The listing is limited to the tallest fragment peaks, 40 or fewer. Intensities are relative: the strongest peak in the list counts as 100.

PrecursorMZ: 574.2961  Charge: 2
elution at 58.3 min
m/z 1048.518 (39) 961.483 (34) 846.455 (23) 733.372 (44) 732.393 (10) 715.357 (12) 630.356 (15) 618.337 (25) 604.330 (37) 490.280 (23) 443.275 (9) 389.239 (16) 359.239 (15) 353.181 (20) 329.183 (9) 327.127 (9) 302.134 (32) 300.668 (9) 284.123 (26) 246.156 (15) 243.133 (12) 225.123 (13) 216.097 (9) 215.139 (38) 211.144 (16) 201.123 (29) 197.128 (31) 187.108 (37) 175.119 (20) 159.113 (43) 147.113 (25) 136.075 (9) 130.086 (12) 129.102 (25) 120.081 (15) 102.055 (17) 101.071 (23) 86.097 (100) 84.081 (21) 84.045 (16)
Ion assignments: y1 +K (147.113), y3 +LE (389.239), y5 +SQ (604.330), y6 +Q(+0.98) (733.372), y7 +I (846.455), y8 +D (961.483), y9 +S (1048.518), b2 +VS (187.108), b3 +D (302.134), y1-H2O (129.102), y1-NH3 (130.086), y6-H2O (715.357), b3-H2O (284.123), a2 (159.113), int. IQ(+0.98)-CO (215.139), int. SQ (216.097), int. IQ(+0.98) (243.133), int. SQL (329.183), immonium E-H2O (84.045), immonium K-NH3 (84.081), immonium L/I (86.097), immonium Q (101.071), immonium E (102.055)
Candidate peptides:
  VSDIQ(+0.98)SQLEK	0.98
Mods: deamidation on Q5 | Theoretical neutral mass: 1146.5768 Da | Precursor error: +0.7 ppm | Backbone bonds with an ion: 7 of 9 | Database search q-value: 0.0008 | Species: Mus musculus | Precursor neutral mass: 1146.578 Da | Order not fixed by the main ion series: S6-Q7, L8-E9

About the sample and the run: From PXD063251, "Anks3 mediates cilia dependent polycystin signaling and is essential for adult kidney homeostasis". The material is from Mus musculus. Sample conditions: strain: Pkd1 flox/flox; Pax8rtTA; TetOCre; material: primary kidney cell culture; extract: anti-Anks3 immunoprecipitate, 75 kDa gel band. Digestion of the proteins employed trypsin. Instrument | Q Exactive Plus.